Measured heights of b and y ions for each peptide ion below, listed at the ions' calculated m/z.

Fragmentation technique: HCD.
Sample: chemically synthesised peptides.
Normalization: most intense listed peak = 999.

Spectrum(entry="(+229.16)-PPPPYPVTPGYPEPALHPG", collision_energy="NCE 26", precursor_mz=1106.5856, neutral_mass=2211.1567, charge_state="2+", peak_list={173.092: (60, "y2"), 310.151: (390, "y3"), 327.223: (80, "b1"), 423.235: (40, "y4"), 424.276: (90, "b2"), 521.328: (20, "b3"), 591.325: (340, "y6"), 781.445: (250, "b5"), 817.420: (190, "y8"), 943.478: (40, "y18 2+"), 977.566: (120, "b7"), 980.484: (20, "y9"), 1020.543: (999, "b17 2+"), 1078.613: (410, "b8"), 1134.558: (110, "y11"), 1232.688: (40, "b10"), 1235.605: (30, "y12"), 1395.751: (270, "b11"), 1431.727: (70, "y14"), 1621.846: (120, "b13"), 1691.843: (20, "y16"), 1788.896: (30, "y17"), 1903.020: (40, "b16")})

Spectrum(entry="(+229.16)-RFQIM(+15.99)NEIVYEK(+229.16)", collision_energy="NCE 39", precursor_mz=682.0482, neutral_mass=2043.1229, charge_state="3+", peak_list={193.639: (30, "b1 2+"), 267.173: (20, "b2 2+"), 331.203: (120, "b3 2+"), 334.694: (20, "y3 2+"), 376.276: (779, "y1"), 386.271: (70, "b1"), 387.745: (70, "b4 2+"), 461.263: (90, "b5 2+"), 505.318: (629, "y2"), 518.284: (110, "b6 2+"), 533.340: (70, "b2"), 582.805: (480, "b7 2+"), 639.347: (130, "b8 2+"), 661.398: (170, "b3"), 668.382: (999, "y3"), 688.882: (40, "b9 2+"), 767.450: (569, "y4"), 774.482: (40, "b4"), 880.534: (130, "y5"), 1009.577: (20, "y6"), 1123.620: (20, "y7"), 1164.603: (40, "b7")})

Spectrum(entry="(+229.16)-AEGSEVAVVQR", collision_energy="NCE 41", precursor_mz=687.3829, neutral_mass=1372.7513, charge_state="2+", peak_list={175.119: (739, "y1"), 301.207: (270, "b1"), 303.178: (120, "y2"), 402.246: (230, "y3"), 430.250: (220, "b2"), 487.271: (100, "b3"), 501.314: (70, "y4"), 572.352: (110, "y5"), 574.303: (150, "b4"), 671.420: (210, "y6"), 703.346: (999, "b5"), 800.462: (40, "y7"), 802.414: (629, "b6"), 873.452: (899, "b7"), 887.495: (60, "y8"), 944.516: (330, "y9"), 972.520: (280, "b8"), 1071.588: (50, "b9"), 1073.559: (150, "y10")})

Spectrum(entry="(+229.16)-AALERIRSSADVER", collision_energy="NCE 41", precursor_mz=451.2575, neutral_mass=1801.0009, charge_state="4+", peak_list={175.119: (999, "y1"), 202.119: (20, "y3 2+"), 301.207: (250, "b1"), 304.162: (240, "y2"), 347.224: (70, "b7 3+"), 372.244: (609, "b2"), 385.740: (120, "b5 2+"), 396.886: (90, "y10 3+"), 403.230: (519, "y3"), 405.245: (30, "b9 3+"), 428.924: (30, "b10 3+"), 460.233: (30, "y8 2+"), 467.267: (769, "b11 3+"), 485.328: (190, "b3"), 500.289: (50, "b12 3+"), 501.274: (30, "y13 3+"), 518.257: (290, "y4"), 543.304: (140, "b13 3+"), 589.294: (100, "y5"), 607.364: (20, "b9 2+"), 614.371: (70, "b4"), 676.326: (50, "y6"), 700.396: (60, "b11 2+"), 763.358: (70, "y7")})

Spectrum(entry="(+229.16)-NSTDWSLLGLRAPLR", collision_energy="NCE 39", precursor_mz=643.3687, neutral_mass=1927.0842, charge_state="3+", peak_list={175.119: (999, "y1"), 288.203: (20, "y2"), 306.701: (20, "y5 2+"), 344.213: (150, "b1"), 363.243: (30, "y6 2+"), 385.256: (140, "y3"), 391.753: (60, "y7 2+"), 431.245: (80, "b2"), 448.295: (60, "y8 2+"), 456.293: (230, "y4"), 504.837: (40, "y9 2+"), 532.293: (70, "b3"), 548.353: (50, "y10 2+"), 612.394: (10, "y5"), 641.393: (929, "y11 2+"), 647.320: (829, "b4"), 698.907: (30, "y12 2+"), 736.907: (90, "b11 2+"), 749.430: (50, "y13 2+"), 772.425: (40, "b12 2+"), 782.500: (40, "y7"), 792.946: (70, "y14 2+"), 820.952: (40, "b13 2+"), 833.399: (100, "b5"), 877.494: (150, "b14 2+"), 895.584: (20, "y8"), 920.431: (230, "b6"), 1033.515: (80, "b7"), 1146.599: (10, "b8")})

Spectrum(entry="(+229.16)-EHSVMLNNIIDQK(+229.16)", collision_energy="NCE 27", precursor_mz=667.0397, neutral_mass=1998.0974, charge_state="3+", peak_list={252.671: (10, "y2 2+"), 292.156: (20, "b3 2+"), 341.690: (100, "b4 2+"), 366.726: (30, "y4 2+"), 376.276: (130, "y1"), 407.210: (200, "b5 2+"), 423.268: (10, "y5 2+"), 463.752: (110, "b6 2+"), 496.272: (20, "b2"), 504.334: (230, "y2"), 520.773: (320, "b7 2+"), 577.795: (999, "b8 2+"), 583.304: (30, "b3"), 619.361: (500, "y3"), 634.337: (440, "b9 2+"), 682.372: (100, "b4"), 690.879: (20, "b10 2+"), 732.445: (509, "y4"), 748.392: (30, "b11 2+"), 813.413: (70, "b5"), 845.529: (40, "y5"), 926.497: (40, "b6"), 959.572: (20, "y6"), 1040.540: (20, "b7"), 1073.615: (20, "y7"), 1154.583: (20, "b8"), 1267.667: (10, "b9")})

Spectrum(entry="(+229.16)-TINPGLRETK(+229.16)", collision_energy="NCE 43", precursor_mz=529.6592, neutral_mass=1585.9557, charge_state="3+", peak_list={331.218: (450, "b1"), 376.276: (440, "y1"), 381.737: (40, "y4 2+"), 444.302: (350, "b2"), 477.323: (420, "y2"), 491.306: (90, "b7 2+"), 515.316: (350, "y7 2+"), 555.827: (60, "b8 2+"), 558.345: (999, "b3"), 572.338: (130, "y8 2+"), 606.366: (410, "y3"), 628.880: (180, "y9 2+"), 655.398: (50, "b4"), 712.419: (280, "b5"), 1029.625: (60, "y7"), 1256.752: (40, "y9")})

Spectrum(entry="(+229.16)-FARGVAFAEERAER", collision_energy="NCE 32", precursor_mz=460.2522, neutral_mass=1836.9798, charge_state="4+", peak_list={175.119: (200, "y1"), 266.154: (171, "y4 2+"), 302.692: (100, "b3 2+"), 304.162: (29, "y2"), 330.675: (999, "y5 2+"), 375.199: (100, "y3"), 377.239: (29, "b1"), 380.737: (14, "b5 2+"), 416.256: (128, "b6 2+"), 430.715: (71, "y7 2+"), 448.276: (43, "b2"), 487.923: (14, "y13 3+"), 488.603: (43, "b11 3+"), 489.790: (171, "b7 2+"), 504.249: (114, "y8 2+"), 525.308: (143, "b8 2+"), 539.767: (157, "y9 2+"), 555.297: (57, "b13 3+"), 589.302: (29, "y10 2+"), 589.830: (228, "b9 2+"), 617.812: (57, "y11 2+"), 654.351: (29, "b10 2+")})

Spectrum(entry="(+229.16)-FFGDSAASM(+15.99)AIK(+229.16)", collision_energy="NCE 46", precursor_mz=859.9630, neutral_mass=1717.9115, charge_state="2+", peak_list={376.276: (859, "y1"), 377.239: (879, "b1"), 489.360: (280, "y2"), 524.307: (310, "b2"), 560.397: (240, "y3"), 581.328: (180, "b3"), 696.355: (999, "b4"), 783.387: (450, "b5"), 854.425: (360, "b6"), 925.462: (280, "b7"), 1012.494: (160, "b8")})

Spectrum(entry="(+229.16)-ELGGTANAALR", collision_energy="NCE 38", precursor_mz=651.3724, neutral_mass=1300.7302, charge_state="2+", peak_list={175.119: (999, "y1"), 288.203: (80, "y2"), 359.213: (999, "b1"), 430.277: (80, "y4"), 472.297: (170, "b2"), 529.318: (140, "b3"), 544.320: (50, "y5"), 586.340: (170, "b4"), 615.357: (110, "y6"), 687.387: (320, "b5"), 716.405: (60, "y7"), 758.425: (370, "b6"), 773.426: (100, "y8"), 830.448: (460, "y9"), 872.468: (340, "b7"), 943.532: (779, "y10"), 1014.542: (290, "b9")})